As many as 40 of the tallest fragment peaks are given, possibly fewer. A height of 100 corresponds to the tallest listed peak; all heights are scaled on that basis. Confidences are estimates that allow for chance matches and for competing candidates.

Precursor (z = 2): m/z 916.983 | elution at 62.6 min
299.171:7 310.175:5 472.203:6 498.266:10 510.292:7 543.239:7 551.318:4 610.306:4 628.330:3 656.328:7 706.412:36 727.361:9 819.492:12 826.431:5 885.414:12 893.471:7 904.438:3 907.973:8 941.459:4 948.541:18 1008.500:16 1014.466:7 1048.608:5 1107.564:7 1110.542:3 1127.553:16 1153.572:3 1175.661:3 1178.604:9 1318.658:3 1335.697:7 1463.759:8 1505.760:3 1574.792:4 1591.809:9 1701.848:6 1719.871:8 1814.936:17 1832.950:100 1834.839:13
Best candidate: IQGAQC[Carbamidomethyl]QVELPVTVYK, 99%
Modifications: carbamidomethylation on C6
Molecular formula: C81H133N21O25S
Intensity explained: 69%
Bonds covered: 11 of 15
Order taken from the database: Q7-V8, P11-V12, T13-V14, Y15-K16
Interpreted peaks:
1832.950  precursor
706.412  y6
948.541  y8
1127.553  b10
819.492  y7
885.414  b8
498.266  b5
1591.809  y14
1719.871  y15
1463.759  y12
907.973  precursor-18^2
1335.697  y11
299.171  b3
510.292  y4
1014.466  b9
1701.848  y15-18
310.175  y2
1574.792  y14-17
1175.661  y10
1318.658  y11-17
1505.760  b14-18

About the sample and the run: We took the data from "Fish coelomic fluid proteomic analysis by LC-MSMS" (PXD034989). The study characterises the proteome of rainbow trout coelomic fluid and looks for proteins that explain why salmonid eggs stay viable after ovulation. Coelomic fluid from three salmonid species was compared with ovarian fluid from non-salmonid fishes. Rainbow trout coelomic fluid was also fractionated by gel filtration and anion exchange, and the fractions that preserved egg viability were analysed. The digestion used trypsin. The mass spectrometer was timsTOF Pro.